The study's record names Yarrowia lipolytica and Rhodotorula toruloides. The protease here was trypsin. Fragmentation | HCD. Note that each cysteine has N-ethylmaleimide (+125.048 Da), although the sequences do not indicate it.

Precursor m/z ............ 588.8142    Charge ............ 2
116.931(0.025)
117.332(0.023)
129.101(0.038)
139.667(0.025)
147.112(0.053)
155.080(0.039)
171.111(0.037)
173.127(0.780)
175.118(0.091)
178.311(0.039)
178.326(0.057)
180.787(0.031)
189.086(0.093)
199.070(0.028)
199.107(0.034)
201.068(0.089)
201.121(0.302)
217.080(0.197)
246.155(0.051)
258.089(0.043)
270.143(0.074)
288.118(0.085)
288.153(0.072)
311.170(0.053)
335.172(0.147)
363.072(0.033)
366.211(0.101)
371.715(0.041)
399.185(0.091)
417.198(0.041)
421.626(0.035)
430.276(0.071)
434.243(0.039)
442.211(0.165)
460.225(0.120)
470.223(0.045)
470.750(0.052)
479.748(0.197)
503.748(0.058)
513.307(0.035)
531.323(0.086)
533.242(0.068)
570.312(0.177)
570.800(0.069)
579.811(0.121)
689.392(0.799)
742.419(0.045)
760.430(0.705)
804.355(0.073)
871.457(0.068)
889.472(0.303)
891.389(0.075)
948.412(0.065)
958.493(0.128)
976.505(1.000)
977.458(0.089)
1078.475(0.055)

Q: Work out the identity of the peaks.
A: 175.118 y1 +R; 246.155 y2 +A; 430.276 y4 +AI; 531.323 y5 +T; 689.392 y7 +TG; 760.430 y8 +A; 889.472 y9 +E; 976.505 y10 +S; 201.121 b2 +SL; 288.153 b3 +S; 417.198 b4 +E; 513.307 y5-H2O; 742.419 y8-H2O; 371.715 y8-H2O++; 871.457 y9-H2O; 958.493 y10-H2O; 479.748 y10-H2O++; 270.143 b3-H2O; 399.185 b4-H2O; 470.223 b5-H2O; 173.127 a2; 579.811 p-H2O++; 189.086 int(SE-CO); 199.070 int(SE-H2O); 217.080 int(SE); 288.118 int(SEA)

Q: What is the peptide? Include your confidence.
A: SLSEATGTAIAR
Chance of being right: 0.99

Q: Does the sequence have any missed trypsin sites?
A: No, none.

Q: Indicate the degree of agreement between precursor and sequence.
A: Taking 588.8146 as the calculated m/z, the error equals -0.7 ppm.